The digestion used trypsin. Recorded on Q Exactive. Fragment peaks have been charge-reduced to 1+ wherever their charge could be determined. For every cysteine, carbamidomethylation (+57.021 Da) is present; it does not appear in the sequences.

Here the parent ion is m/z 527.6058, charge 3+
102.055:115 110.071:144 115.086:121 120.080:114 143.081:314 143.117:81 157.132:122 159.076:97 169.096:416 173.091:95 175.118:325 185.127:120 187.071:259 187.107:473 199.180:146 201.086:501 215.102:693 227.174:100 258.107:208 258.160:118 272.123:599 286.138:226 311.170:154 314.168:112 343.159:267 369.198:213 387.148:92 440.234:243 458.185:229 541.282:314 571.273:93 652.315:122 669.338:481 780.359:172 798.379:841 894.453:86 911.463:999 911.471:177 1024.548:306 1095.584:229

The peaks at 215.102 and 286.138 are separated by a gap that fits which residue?
Gap of 71.036 observed, consistent with residue mass 71.037 for alanine (A).

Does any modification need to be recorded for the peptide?
No, there is none to report.

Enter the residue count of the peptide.
Its length is 15 residues.

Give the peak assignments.
175.118: y1 +R, 369.198: y3 +GH, 440.234: y4 +A, 541.282: y5 +T, 669.338: y6 +Q, 798.379: y7 +E, 911.471: y8 +I, 1024.548: y9 +I, 1095.584: y10 +A, 215.102: b2 +VD, 286.138: b3 +A, 652.315: y6-NH3, 894.453: b9-H2O, 187.107: a2, 115.086: int(AA-CO), 143.081: int(AA), 157.132: int(AI-CO), 159.076: int(DA-CO), 173.091: int(TA), 185.127: int(AI), 187.071: int(DA), 199.180: int(II-CO), 201.086: int(AE), 227.174: int(II), 258.107: int(EQ), 272.123: int(AAE), 314.168: int(EAI), 343.159: int(AAEA), 387.148: int(DAAE), 102.055: imm E, 110.071: imm H

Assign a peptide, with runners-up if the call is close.
VDAAEAIIEQTAGHR
Confidence: near certain

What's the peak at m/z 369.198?
m/z 369.198 is y3: the last 3 residues (GHR), charge 1+.

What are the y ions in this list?
y1, y3, y4, y5, y6, y7, y8, y9 and y10.